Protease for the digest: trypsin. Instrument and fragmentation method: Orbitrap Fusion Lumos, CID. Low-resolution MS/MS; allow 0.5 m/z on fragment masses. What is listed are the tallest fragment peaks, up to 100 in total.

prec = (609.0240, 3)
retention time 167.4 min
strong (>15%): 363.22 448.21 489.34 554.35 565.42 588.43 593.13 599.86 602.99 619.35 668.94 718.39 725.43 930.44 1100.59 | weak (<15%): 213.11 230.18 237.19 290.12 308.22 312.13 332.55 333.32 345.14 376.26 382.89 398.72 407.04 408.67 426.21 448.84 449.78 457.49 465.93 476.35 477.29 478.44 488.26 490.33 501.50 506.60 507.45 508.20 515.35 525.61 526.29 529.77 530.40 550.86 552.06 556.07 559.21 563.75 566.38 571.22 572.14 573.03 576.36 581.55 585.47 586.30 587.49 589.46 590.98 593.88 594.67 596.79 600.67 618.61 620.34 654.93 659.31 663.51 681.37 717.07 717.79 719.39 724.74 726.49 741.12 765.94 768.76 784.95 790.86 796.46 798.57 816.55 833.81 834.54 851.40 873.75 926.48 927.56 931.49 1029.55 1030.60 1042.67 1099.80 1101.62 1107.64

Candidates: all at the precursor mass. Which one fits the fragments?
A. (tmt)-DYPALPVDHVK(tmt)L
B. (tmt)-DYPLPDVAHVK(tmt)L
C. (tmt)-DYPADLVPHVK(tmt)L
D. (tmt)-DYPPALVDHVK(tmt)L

Option: B; peptide: (tmt)-DYPLPDVAHVK(tmt)L.

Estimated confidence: almost certain, 99%
Annotation:
ion	m/z
y2	489.34
y3	588.43
y4	725.43
y4++	363.22
y5	796.46
y6++	448.21
y8	1107.64
y8++	554.35
y11++	741.12
b1	345.14
b2	508.20
b4	718.39
b6	930.44
b7	1029.55
b7++	515.35
b8	1100.59
b9++	619.35
b10++	668.94
b11+++	565.42
p-H2O+++	602.99
y2 M+1	490.33
y3 M+1	589.46
b4 M+1	719.39
y4 M+1	726.49
b6 M+1	931.49
b7 M+1	1030.60
b8 M+1	1101.62